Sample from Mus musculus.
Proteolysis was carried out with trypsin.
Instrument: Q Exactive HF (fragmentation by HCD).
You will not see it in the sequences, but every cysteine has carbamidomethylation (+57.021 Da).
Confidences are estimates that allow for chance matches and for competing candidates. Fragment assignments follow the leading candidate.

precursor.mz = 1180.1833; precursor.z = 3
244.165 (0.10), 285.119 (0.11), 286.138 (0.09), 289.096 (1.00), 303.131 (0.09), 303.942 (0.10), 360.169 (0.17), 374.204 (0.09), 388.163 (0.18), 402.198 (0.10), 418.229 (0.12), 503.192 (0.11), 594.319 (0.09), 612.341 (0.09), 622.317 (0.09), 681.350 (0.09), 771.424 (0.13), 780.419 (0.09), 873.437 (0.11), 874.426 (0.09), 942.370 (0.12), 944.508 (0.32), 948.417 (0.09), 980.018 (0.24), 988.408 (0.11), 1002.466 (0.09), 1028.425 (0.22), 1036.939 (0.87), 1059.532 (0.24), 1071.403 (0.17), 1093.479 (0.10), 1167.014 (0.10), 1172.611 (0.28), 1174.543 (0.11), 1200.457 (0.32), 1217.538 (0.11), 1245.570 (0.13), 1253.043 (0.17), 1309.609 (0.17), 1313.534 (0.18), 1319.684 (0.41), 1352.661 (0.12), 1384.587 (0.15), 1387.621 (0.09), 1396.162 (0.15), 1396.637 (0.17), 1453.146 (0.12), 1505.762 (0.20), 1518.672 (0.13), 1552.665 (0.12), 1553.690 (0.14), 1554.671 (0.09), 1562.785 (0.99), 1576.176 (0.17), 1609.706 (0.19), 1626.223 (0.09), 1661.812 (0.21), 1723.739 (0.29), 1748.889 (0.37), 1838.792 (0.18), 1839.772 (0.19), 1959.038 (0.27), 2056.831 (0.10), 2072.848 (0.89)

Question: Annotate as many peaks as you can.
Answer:
mz,ion
622.32,y4
942.37,y6
1071.40,y7
1200.46,y8
1313.53,y9
1384.59,y10
1552.67,y12
1609.71,y13
1723.74,y14
1838.79,y15
988.41,y16(2+)
2072.85,y17
1036.94,y17(2+)
1093.48,y18(2+)
1167.01,y19(2+)
1217.54,y20(2+)
1253.04,y21(2+)
1309.61,y22(2+)
1453.15,y25(2+)
1518.67,y26(2+)
1576.18,y27(2+)
289.10,b3
388.16,b4
503.19,b5
1028.43,y17-NH3(2+)
360.17,a4
286.14,internal AVD

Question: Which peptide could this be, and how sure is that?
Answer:
1. GCAVDMDTALATFIPHDNGPAAIEECCNWFR: firm, 99%
Likely also present: VSGSAPISVGWFLDGNEIISSPK, 2+, precursor 1180.61. Ions: y2 244.17, b5 402.20, y4 418.23, y9 944.51, y10 1059.53, y11 1172.61, y12 1319.68, y13 1505.76, y14 1562.79, y16 1748.89